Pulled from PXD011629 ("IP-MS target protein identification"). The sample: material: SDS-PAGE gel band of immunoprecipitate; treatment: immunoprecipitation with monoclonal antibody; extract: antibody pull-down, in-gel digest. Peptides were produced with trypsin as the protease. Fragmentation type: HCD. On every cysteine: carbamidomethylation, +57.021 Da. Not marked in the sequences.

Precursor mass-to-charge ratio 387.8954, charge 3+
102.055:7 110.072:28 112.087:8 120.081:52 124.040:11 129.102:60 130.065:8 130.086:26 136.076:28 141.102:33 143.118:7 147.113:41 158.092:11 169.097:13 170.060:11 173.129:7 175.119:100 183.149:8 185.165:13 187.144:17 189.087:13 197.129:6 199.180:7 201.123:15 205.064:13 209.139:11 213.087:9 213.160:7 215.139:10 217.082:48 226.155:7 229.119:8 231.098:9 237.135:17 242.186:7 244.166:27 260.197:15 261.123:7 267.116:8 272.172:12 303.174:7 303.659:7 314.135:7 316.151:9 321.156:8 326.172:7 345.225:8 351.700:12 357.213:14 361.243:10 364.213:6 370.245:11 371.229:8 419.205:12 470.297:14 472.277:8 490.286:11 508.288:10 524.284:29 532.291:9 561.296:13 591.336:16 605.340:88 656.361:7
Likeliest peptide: KVEITTETIK
Reliability: very high, 99%
PTMs: none; Theoretical neutral mass: 1160.6653 Da; Error: -0.8 ppm; Bond coverage: 7 of 9; Organism: Homo sapiens; Stretches of unproven order: K1-E3
Matched peaks: 147.113 [y1]; 260.197 [y2]; 361.243 [y3]; 490.286 [y4]; 591.336 [y5]; 357.213 [b3]; 470.297 [b4]; 508.288 [b9++]; 129.102 [y1-H2O]; 130.086 [y1-NH3]; 242.186 [y2-H2O]; 472.277 [y4-H2O]; 237.135 [y4-NH3++]; 102.055 [imm(E)]